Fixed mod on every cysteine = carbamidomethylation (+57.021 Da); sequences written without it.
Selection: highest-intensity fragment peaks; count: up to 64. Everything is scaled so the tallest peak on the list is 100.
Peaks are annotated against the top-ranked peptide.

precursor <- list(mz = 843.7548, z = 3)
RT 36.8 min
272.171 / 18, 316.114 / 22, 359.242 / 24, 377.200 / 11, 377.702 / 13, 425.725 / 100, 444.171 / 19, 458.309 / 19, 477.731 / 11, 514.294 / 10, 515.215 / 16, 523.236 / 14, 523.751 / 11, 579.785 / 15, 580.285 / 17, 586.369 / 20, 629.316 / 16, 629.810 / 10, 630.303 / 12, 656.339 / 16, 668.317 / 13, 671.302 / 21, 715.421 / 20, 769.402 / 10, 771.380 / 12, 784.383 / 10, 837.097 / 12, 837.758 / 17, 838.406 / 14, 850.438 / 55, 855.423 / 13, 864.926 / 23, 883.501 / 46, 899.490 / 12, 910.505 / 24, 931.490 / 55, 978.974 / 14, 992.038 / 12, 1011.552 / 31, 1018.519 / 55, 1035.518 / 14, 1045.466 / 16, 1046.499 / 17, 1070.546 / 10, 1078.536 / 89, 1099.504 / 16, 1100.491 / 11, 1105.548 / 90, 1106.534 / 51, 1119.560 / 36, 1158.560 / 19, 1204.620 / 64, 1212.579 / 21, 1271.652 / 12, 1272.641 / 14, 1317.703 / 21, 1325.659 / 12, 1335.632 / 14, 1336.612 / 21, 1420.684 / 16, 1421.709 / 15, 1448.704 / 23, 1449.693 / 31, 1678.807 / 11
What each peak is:
359.242 → y3
458.309 → y4
586.369 → y5
715.421 → y6
931.490 → y8
1018.519 → y9
1105.548 → y10
1204.620 → y11
1317.703 → y12
316.114 → b3
444.171 → b4
515.215 → b5
671.302 → b7
784.383 → b8
855.423 → b9
1099.504 → b11
1212.579 → b12
1325.659 → b13
864.926 → y16-NH3²⁺
838.406 → b9-NH3
837.758 → p-H2O³⁺
Top candidate: DEAQAGVLADELLVSSSEEQVALR [strong]
Chemical formula: C106H177N29O42 | Explained intensity: 38% | Bonds covered: 16 of 23 | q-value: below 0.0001 | Source protein: Polyketide synthase (MXAN_4528, Q1D3S7) | Species: Myxococcus xanthus | Order taken from the database: D1-A3, G6-V7, D10-E11, S17-E18, A22-R24

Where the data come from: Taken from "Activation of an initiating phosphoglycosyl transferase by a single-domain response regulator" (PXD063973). The sample derives from Myxococcus xanthus DK 1622. Experimental condition: strain: DK1622 background; material: cells. Protein digestion was performed with trypsin. Peptides were fragmented with HCD and the spectra were recorded on Orbitrap Exploris 480.